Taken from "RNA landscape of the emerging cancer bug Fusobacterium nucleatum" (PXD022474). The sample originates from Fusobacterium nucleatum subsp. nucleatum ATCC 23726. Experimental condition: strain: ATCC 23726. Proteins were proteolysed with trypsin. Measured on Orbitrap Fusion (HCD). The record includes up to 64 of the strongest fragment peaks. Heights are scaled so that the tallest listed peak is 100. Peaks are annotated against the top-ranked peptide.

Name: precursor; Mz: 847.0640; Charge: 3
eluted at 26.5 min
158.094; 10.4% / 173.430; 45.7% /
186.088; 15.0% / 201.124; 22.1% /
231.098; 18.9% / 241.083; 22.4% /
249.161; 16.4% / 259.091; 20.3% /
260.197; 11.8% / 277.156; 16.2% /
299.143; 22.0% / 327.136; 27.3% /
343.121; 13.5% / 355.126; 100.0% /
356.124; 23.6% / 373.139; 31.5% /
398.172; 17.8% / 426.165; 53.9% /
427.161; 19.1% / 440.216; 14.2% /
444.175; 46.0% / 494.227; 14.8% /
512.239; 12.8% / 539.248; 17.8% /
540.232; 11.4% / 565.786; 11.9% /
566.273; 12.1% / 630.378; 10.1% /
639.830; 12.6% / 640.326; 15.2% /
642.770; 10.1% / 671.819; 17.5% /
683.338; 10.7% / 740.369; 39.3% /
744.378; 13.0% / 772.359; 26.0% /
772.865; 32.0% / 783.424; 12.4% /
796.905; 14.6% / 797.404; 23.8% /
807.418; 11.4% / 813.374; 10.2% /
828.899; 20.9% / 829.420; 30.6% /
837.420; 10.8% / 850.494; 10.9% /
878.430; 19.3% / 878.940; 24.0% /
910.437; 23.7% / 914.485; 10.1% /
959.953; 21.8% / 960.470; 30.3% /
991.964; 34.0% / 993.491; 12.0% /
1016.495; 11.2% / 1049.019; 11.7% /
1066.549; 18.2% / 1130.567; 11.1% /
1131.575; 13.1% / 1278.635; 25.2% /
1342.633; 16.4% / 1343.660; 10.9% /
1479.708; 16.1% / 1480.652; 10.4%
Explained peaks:
* 260.197 = y2
* 914.485 = y7
* 1130.567 = y9
* 565.786 = y9^2+
* 1342.633 = y11
* 671.819 = y11^2+
* 772.359 = y14^2+
* 828.899 = y15^2+
* 910.437 = y16^2+
* 991.964 = y17^2+
* 259.091 = b2
* 373.139 = b3
* 444.175 = b4
* 1278.635 = y11-CH4SO
* 1479.708 = y14-CH4SO
* 796.905 = y15-CH4SO^2+
* 878.430 = y16-CH4SO^2+
* 241.083 = b2-H2O
* 355.126 = b3-H2O
* 426.165 = b4-H2O
* 539.248 = b5-H2O
* 540.232 = b5-NH3
* 231.098 = a2
* 440.216 = IYY internal
* 772.865 = y14^2+ M+1
* 797.404 = y15-CH4SO^2+ M+1
* 1131.575 = y9 M+1
Proposed peptide: EENAIYYLGGSPDSEHM[Oxidation]RDVLK [0.99]
Cleavages seen: 11 of 21
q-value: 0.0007
Neutral mass: 2538.170 Da
Residues whose order the peaks leave open: G9-S11, P12-D13, S14-E15, H16-V20, L21-K22